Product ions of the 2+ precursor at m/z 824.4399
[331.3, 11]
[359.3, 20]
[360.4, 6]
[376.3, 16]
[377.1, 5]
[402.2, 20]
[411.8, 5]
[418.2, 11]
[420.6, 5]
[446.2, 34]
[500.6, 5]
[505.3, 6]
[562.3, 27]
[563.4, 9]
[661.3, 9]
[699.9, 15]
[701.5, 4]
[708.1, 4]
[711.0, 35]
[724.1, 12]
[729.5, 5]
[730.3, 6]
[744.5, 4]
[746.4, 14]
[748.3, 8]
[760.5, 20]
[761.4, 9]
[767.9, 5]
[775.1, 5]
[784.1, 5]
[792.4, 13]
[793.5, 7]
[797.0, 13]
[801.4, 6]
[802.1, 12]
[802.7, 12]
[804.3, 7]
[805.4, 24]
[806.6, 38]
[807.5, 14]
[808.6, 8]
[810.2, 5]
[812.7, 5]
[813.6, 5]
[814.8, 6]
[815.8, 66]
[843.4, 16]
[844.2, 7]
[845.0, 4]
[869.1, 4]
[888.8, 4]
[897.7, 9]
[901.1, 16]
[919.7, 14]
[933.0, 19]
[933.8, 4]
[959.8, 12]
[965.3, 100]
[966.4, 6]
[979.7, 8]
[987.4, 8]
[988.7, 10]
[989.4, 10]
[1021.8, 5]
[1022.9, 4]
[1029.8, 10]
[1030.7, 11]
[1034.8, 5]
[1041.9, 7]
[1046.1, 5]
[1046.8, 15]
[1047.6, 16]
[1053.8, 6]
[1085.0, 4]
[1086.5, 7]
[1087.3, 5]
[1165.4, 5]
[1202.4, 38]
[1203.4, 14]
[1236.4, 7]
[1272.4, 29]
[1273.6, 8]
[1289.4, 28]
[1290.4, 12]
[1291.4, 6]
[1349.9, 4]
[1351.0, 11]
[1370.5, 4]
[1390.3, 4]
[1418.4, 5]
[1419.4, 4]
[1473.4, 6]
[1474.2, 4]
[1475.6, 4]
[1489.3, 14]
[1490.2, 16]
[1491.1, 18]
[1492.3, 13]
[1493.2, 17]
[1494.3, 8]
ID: (tmt)-ESPWNGSVGEK(tmt)
Chance of being right: 0.99
Competing matches: nothing close
Molecular formula: C67[13C]8H116N16[15N]2O23
Theoretical neutral mass: 1646.8670 Da
Share of listed intensity explained: 36%
Observed mass: 1646.865 Da
Order not fixed by the main ion series: P3-W4
Assignments:
376.3 y1 +K(tmt)
505.3 y2 +E
562.3 y3 +G
661.3 y4 +V
748.3 y5 +S
805.4 y6 +G
919.7 y7 +N
1202.4 y9 +PW
1289.4 y10 +S
446.2 b2 +(tmt)-ES
729.5 b4 +PW
843.4 b5 +N
987.4 b7 +GS
1086.5 b8 +V
1272.4 b10 +GE
730.3 y5-H2O
331.3 a1
418.2 a2
701.5 a4
359.3 b1 or y1-NH3
815.8 precursor-H2O²⁺
377.1 y1 iso1
563.4 y3 iso1
844.2 b5 iso1
1087.3 b8 iso1
1203.4 y9 iso1
1290.4 y10 iso1

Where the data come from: Organisms in this study: Homo sapiens and Mus musculus. The enzyme used for digestion was trypsin. Note that fragmentation was by CID. MS2 resolution: low (0.5 m/z tolerance).